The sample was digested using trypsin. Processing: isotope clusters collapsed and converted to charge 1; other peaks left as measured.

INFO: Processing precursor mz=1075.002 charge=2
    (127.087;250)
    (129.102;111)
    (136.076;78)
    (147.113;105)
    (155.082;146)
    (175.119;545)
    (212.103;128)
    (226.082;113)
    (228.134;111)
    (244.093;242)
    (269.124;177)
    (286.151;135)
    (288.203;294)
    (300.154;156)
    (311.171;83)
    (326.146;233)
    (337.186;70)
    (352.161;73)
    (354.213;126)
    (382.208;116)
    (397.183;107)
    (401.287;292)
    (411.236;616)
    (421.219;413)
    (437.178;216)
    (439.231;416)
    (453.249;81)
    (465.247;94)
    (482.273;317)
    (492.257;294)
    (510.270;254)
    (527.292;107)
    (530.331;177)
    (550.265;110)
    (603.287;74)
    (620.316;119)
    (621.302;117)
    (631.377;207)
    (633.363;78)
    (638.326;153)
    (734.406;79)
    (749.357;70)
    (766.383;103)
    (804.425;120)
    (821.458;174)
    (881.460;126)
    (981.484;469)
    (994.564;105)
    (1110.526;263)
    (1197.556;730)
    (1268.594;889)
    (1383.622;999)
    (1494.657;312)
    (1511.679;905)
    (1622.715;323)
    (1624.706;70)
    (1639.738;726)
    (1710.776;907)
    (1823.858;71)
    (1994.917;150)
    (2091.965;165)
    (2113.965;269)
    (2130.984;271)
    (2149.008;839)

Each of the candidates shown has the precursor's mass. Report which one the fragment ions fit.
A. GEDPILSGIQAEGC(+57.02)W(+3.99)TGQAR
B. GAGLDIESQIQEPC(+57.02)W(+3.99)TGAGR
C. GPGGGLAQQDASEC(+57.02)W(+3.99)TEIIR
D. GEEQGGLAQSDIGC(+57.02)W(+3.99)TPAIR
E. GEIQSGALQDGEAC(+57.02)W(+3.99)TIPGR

Answer: C
The matched b and y ions number 2 for A, 4 for B, 25 for C, 3 for D and 3 for E.

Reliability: 0.90
Ion assignments: 127.087: a2+, 155.082: b2+, 175.119: y1+, 212.103: b3+, 228.134: int(GGL), 244.093: int(QD), 269.124: b4+, 288.203: y2+, 326.146: b5+, 382.208: int(PGGGL), 401.287: y3+, 411.236: a6+, 421.219: b6-H2O+, 439.231: b6+, 453.249: int(PGGGLA), 482.273: a7+, 492.257: b7-H2O+, 510.270: b7+, 530.331: y4+, 620.316: b8-H2O+, 621.302: b8-NH3+, 631.377: y5+, 638.326: b8+, 749.357: b9-NH3+, 766.383: b9+, 804.425: y6-NH3+, 821.458: y6+, 981.484: y7+, 1110.526: y8+, 1197.556: y9+, 1268.594: y10+, 1383.622: y11+, 1494.657: y12-NH3+, 1511.679: y12+, 1622.715: y13-NH3+, 1639.738: y13+, 1710.776: y14+, 1823.858: y15+, 1994.917: y18+, 2091.965: y19+, 2149.008: precursor+